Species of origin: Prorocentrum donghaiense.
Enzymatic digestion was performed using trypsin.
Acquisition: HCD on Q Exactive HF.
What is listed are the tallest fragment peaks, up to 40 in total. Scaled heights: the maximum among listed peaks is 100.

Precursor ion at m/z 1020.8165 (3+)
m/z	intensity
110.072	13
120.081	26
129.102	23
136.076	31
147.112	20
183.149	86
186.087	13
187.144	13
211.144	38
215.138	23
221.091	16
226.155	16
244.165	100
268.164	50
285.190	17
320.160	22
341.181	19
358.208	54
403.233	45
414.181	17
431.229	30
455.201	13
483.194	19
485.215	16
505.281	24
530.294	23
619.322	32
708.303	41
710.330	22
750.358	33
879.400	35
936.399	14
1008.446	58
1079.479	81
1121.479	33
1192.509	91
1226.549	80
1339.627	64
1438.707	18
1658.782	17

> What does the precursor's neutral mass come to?
(m/z − 1.00728) × 3 = 3059.428 Da.

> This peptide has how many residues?
29 residues long.

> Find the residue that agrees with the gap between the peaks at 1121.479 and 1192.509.
The gap equals 71.030 and corresponds to alanine (A), which has a residue mass of 71.037.

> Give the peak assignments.
147.112 [y1], 244.165 [y2], 358.208 [y3], 505.281 [y4], 619.322 [y5], 750.358 [y6], 879.400 [y7], 1008.446 [y8], 1079.479 [y9], 1226.549 [y10], 1339.627 [y11], 1438.707 [y12], 1658.782 [y14], 483.194 [b5], 708.303 [b8], 936.399 [b10], 1121.479 [b12], 1192.509 [b13], 129.102 [y1-H2O], 226.155 [y2-H2O], 341.181 [y3-NH3], 455.201 [a5], 183.149 [internal PI-CO], 186.087 [internal GQ], 211.144 [internal PI], 221.091 [internal GY], 268.164 [internal PIG], 320.160 [internal GYV], 414.181 [internal PMGQ], 431.229 [internal PIGY], 485.215 [internal PMGQA], 530.294 [internal PIGYV], 110.072 [immonium H], 120.081 [immonium F], 136.076 [immonium Y]

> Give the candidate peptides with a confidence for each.
SNSGHPGAPMGQAPIGYVLFAEEMNFNPK, firm

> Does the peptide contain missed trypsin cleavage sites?
Missed sites: 0.

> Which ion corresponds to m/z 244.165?
The signal at m/z 244.165 is annotated y2: the last 2 residues (PK), charge 1+.

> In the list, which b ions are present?
b5, b8, b10, b12 and b13.

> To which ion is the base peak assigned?
m/z 244.165: y2, the last 2 residues (PK), charge 1+.